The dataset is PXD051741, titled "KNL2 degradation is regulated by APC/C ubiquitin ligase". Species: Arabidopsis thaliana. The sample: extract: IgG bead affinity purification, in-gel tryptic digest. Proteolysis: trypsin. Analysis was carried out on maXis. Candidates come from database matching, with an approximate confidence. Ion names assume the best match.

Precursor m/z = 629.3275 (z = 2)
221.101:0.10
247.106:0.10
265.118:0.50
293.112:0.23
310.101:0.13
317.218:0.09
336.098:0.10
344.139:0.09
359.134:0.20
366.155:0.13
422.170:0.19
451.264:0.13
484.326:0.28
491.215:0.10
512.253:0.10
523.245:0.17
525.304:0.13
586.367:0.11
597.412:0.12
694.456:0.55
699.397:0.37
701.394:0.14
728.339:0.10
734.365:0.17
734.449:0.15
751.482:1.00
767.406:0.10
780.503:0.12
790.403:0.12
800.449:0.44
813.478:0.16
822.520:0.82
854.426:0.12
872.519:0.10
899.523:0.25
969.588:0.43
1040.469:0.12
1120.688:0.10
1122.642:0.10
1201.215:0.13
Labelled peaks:
m/z 317.218: y3
m/z 699.397: y7
m/z 800.449: y8
m/z 899.523: y9
m/z 359.134: b3
Proposed peptide: DGWVTPDGLGLK
Probability correct: 90%
Other possibilities: nothing close
Mods: none
Formula: C57H88N14O18
Precursor error: +0.3 ppm
Intensity explained: 16%
Measured neutral mass: 1256.640 Da
Order taken from the database: D1-W3, P6-L9, G10-K12